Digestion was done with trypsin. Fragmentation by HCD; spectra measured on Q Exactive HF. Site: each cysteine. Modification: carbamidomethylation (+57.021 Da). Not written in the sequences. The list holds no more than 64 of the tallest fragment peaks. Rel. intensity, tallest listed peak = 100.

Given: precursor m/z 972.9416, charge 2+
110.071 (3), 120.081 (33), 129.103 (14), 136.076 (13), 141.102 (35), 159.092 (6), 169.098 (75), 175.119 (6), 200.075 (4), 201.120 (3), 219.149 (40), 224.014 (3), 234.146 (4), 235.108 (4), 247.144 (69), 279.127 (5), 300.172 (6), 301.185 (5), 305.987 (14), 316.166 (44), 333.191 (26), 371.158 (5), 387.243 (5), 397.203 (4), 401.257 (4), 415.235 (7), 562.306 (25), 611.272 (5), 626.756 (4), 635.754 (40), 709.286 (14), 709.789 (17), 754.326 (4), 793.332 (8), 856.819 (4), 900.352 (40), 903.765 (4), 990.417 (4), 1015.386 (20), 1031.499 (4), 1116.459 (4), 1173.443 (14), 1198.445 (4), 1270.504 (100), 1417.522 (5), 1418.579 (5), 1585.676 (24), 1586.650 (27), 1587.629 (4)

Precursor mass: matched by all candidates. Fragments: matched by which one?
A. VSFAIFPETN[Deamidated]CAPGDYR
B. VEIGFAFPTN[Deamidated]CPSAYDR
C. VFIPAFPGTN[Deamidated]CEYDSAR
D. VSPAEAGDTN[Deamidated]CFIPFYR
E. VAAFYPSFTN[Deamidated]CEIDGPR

Answer: C
Matched b and y fragment ions: 1 for A, 2 for B, 12 for C, 1 for D and 1 for E.

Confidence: very high
Fragment annotation: 1270.504 (y11+), 169.098 (PA internal), 247.144 (b2+), 316.166 (y3-NH3+), 900.352 (y7+), 635.754 (y11++), 219.149 (a2+), 141.102 (PA-CO internal), 120.081 (imm(F)), 333.191 (y3+), 1585.676 (y14+), 1015.386 (y8+), 709.789 (y12++ isotope), 709.286 (y12++), 1173.443 (y10+), 136.076 (imm(Y)), 793.332 (y14++), 175.119 (y1+), 611.272 (y5+), 371.158 (PGTN[Deamidated] internal), 626.756 (y11-H2O++)